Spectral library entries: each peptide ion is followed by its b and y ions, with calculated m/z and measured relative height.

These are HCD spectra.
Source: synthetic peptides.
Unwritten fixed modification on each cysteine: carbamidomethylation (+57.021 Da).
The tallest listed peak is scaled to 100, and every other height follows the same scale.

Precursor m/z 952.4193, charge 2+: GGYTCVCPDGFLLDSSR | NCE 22
```
175.119/3 <y1>
262.151/5 <y2>
278.114/5 <b3>
349.183/15 <y3>
379.161/15 <b4>
464.210/24 <y4>
539.192/16 <b5>
577.294/15 <y5>
633.793/5 <y11++>
638.260/37 <b6>
690.378/15 <y6>
763.342/13 <y13++>
798.291/40 <b7>
813.866/23 <y14++>
837.446/3 <y7>
894.468/13 <y8>
1009.495/3 <y9>
1106.548/100 <y10>
1214.460/5 <b11>
1266.578/77 <y11>
1327.545/5 <b12>
1365.647/18 <y12>
1440.629/5 <b13>
1525.677/10 <y13>
1555.656/3 <b14>
```

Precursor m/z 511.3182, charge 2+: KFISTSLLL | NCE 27
```
132.102/41 <y1>
245.186/26 <y2>
389.255/6 <b3>
476.287/2 <b4>
577.334/3 <b5>
664.366/22 <b6>
777.451/100 <b7>
890.535/43 <b8>
```

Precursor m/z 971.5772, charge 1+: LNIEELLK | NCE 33
```
147.113/15 <y1>
228.134/70 <b2>
260.197/16 <y2>
341.218/37 <b3>
373.281/32 <y3>
470.261/37 <b4>
502.324/34 <y4>
599.304/100 <b5>
631.366/22 <y5>
712.388/55 <b6>
744.450/17 <y6>
825.472/7 <b7>
858.493/6 <y7>
```

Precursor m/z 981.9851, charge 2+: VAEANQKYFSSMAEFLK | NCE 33
```
147.113/45 <y1>
171.113/40 <b2>
260.197/58 <y2>
300.155/50 <b3>
371.193/30 <b4>
407.265/50 <y3>
485.235/29 <b5>
536.308/26 <y4>
607.345/45 <y5>
613.294/32 <b6>
714.335/15 <b13++>
738.385/17 <y6>
741.389/8 <b7>
778.856/7 <b14++>
796.893/18 <y13++>
825.417/23 <y7>
832.411/17 <y14++>
852.390/5 <b15++>
896.932/24 <y15++>
904.452/25 <b8>
912.450/49 <y8>
932.451/6 <y16++>
1051.521/23 <b9>
1059.518/69 <y9>
1222.581/100 <y10>
1350.676/43 <y11>
1478.735/6 <y12>
1592.778/6 <y13>
```

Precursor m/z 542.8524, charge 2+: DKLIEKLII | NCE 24
```
132.102/47 <y1>
244.129/69 <b2>
245.186/43 <y2>
357.213/50 <b3>
420.763/15 <b7++>
470.297/28 <b4>
477.305/95 <b8++>
485.339/50 <y8++>
486.365/12 <y4>
599.340/14 <b5>
615.408/43 <y5>
727.435/9 <b6>
728.492/78 <y6>
840.519/43 <b7>
841.576/100 <y7>
953.603/20 <b8>
```

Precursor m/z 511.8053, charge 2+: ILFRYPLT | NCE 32
```
120.066/17 <y1>
227.175/20 <b2>
330.202/6 <y3>
395.734/7 <b6++>
530.345/15 <b4>
649.367/12 <y5>
693.408/34 <b5>
790.461/9 <b6>
796.435/100 <y6>
903.545/20 <b7>
909.519/37 <y7>
```

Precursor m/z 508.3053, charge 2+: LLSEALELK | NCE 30
```
147.113/5 <y1>
227.175/22 <b2>
260.197/8 <y2>
314.207/2 <b3>
389.239/5 <y3>
502.324/4 <y4>
514.287/2 <b5>
573.361/10 <y5>
702.403/8 <y6>
789.435/100 <y7>
902.519/18 <y8>
```

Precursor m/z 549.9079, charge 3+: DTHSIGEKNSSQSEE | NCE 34
```
148.060/100 <y1>
217.082/24 <b2>
277.103/6 <y2>
354.141/18 <b3>
364.135/5 <y3>
434.712/1 <b8++>
441.173/20 <b4>
491.733/4 <b9++>
535.249/10 <b10++>
554.257/12 <b5>
578.765/11 <b11++>
604.276/2 <y11++>
611.278/9 <b6>
642.794/11 <b12++>
686.310/8 <b13++>
740.321/18 <b7>
750.832/4 <b14++>
868.416/3 <b8>
982.459/2 <b9>
1069.491/1 <b10>
```

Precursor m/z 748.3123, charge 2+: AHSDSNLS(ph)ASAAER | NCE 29
```
175.119/10 <y1>
209.103/100 <b2>
296.135/15 <b3>
304.162/4 <y2>
375.199/6 <y3>
411.162/11 <b4>
446.236/6 <y4>
498.194/6 <b5>
533.268/9 <y5>
604.305/13 <y6>
612.237/8 <b6>
712.794/17 <y13++>
725.321/10 <b7>
771.303/8 <y7>
884.387/3 <y8>
998.430/2 <y9>
1085.462/9 <y10>
1200.489/8 <y11>
1287.521/31 <y12>
1321.506/1 <b13>
```